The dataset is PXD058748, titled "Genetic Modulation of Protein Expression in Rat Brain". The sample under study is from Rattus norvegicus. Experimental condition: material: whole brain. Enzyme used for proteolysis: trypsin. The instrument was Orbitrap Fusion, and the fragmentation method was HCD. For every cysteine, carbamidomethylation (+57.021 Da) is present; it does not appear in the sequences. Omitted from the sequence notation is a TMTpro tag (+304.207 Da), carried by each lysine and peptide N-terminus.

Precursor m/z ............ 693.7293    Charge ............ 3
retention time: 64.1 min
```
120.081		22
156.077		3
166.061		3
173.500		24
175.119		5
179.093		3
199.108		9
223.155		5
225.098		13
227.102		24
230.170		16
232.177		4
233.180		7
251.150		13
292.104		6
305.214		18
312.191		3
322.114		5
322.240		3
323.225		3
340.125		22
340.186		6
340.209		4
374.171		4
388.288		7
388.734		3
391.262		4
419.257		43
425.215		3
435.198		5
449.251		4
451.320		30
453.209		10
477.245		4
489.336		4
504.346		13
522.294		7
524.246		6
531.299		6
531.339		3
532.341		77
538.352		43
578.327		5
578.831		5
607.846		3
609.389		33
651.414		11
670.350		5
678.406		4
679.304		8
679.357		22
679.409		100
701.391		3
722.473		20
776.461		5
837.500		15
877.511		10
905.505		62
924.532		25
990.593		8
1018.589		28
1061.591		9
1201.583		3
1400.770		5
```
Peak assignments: 451.320 [y1 +K], 538.352 [y2 +S], 609.389 [y3 +A], 722.473 [y4 +L], 837.500 [y5 +D], 924.532 [y6 +S], 1061.591 [y7 +H], 531.299 [y7²⁺], 1400.770 [y10 +PEI], 419.257 [b1 +N], 532.341 [b2 +I], 679.409 [b3 +F], 776.461 [b4 +P], 905.505 [b5 +E], 1018.589 [b6 +I], 578.327 [b7²⁺ +H], 679.357 [b9²⁺ +SD], 522.294 [y7-H2O²⁺], 578.831 [y8-H2O²⁺], 670.350 [b9-H2O²⁺], 391.262 [a1], 504.346 [a2], 651.414 [a3], 877.511 [a5], 990.593 [a6], 199.108 [int(PE-CO)], 223.155 [int(IH-CO)], 225.098 [int(HS)], 227.102 [int(PE)], 251.150 [int(IH)], 322.114 [int(HSD-H2O)], 340.125 [int(HSD)], 340.186 [int(PEI)], 374.171 [int(FPE)], 453.209 [int(IHSD)], 477.245 [int(PEIH)], 679.304 [int(PEIHSD)], 120.081 [imm. F], 305.214 [whole tag]
Putative peptide: NIFPEIHSDLASK
Probability correct: 0.99
Mods: only the fixed ones | Chemical formula: C82[13C]14H153N19[15N]4O27 | Precursor error: +0.2 ppm | Share of listed intensity explained: 85% | Backbone bonds with an ion: 12 of 12 | From protein: Rho GTPase-activating protein 17 (Arhgap17, Q99N37) | Protein's organism: Rattus norvegicus | Observed mass: 2078.166 Da | Stretches of unproven order: none